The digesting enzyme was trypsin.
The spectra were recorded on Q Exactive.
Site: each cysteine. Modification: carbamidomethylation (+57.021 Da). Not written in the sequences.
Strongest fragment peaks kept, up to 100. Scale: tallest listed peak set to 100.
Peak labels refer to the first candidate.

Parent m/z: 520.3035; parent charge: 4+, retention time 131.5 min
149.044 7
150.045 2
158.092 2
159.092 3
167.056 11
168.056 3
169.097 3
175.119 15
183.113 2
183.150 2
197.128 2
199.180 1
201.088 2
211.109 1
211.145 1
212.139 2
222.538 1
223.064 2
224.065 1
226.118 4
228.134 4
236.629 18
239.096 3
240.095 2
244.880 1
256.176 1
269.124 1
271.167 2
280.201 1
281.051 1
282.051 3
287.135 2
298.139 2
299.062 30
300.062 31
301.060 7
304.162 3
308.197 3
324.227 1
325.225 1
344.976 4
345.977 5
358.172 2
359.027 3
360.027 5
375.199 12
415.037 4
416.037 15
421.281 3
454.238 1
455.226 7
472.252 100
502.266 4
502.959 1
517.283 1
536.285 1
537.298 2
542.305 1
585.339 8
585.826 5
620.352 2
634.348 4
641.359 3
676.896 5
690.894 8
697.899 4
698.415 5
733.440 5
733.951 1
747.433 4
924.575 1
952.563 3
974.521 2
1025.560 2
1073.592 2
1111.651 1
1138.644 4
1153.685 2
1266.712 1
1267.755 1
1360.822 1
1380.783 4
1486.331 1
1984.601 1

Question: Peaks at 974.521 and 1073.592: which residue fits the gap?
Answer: gap=99.071; residue=valine (V); residue mass=99.068

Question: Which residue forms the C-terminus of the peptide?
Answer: R, arginine.

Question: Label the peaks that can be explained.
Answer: 175.119 = y1 +R, 304.162 = y2 +E, 375.199 = y3 +A, 472.252 = y4 +P, 236.629 = y4²⁺, 585.339 = y5 +I, 698.415 = y6 +L, 228.134 = b2 +LN, 542.305 = b4 +KW, 974.521 = b7 +EFR, 1073.592 = b8 +V, 537.298 = b8²⁺, 585.826 = b9²⁺ +P, 634.348 = b10²⁺ +P, 1380.783 = b11 +L, 690.894 = b11²⁺, 747.433 = b12²⁺ +L, 158.092 = y1-NH3, 287.135 = y2-NH3, 358.172 = y3-NH3, 454.238 = y4-H2O, 455.226 = y4-NH3, 211.109 = b2-NH3, 169.097 = PA internal, 183.150 = PL-CO internal, 197.128 = VP internal, 201.088 = AE internal, 211.145 = PL internal, 256.176 = RV internal, 298.139 = PAE internal, 308.197 = PPL internal, 324.227 = PLL internal, 421.281 = PPLL internal, 159.092 = imm W

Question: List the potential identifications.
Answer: LNKWEFRVPPLLIPAER, 0.99

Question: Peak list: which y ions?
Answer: y1, y2, y3, y4, y5 and y6.

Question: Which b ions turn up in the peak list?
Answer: b2, b4, b7, b8, b9, b10, b11 and b12.

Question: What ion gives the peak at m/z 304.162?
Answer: That's y2 at m/z 304.162, in other words the last 2 residues (ER), charge 1+.